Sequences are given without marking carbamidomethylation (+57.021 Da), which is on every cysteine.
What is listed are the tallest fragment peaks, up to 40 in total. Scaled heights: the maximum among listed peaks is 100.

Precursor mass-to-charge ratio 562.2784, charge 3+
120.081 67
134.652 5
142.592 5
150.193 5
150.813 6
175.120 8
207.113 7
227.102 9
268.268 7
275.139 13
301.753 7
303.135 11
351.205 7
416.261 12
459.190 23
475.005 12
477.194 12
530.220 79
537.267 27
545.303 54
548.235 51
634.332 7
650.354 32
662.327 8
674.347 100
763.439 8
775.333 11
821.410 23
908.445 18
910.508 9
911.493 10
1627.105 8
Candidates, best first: {"ESFANPEFLIADFGK": "90%"}
Modified residues: none
Molecular formula: C79H113N17O24
Mass error: -0.6 ppm
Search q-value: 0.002
Protein match: E1 ubiquitin-activating enzyme (LOC113501820, A0A7E5WEQ8)
Location: 301-315
Organism: Trichoplusia ni
Residues whose order the peaks leave open: E1-E7, A11-D12, F13-K15
Assigned peaks: 120.08 F immonium; 351.21 y3; 537.27 y5; 650.35 y6; 763.44 y7; 775.33 b7; 910.51 y8

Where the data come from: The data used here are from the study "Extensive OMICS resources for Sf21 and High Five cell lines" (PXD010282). Species listed for the study: Spodoptera frugiperda and Trichoplusia ni. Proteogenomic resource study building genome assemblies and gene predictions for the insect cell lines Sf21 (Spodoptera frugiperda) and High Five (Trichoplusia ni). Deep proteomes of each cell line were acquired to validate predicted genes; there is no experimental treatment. Experimental condition: strain: High Five; material: cells; extract: tryptic peptides, high pH reversed-phase prefractionated; method: MaxQuant Andromeda peak list, HCD FTMS. Proteins were cut into peptides with trypsin. Where isotope peaks gave a fragment's charge, it was converted to its singly charged m/z.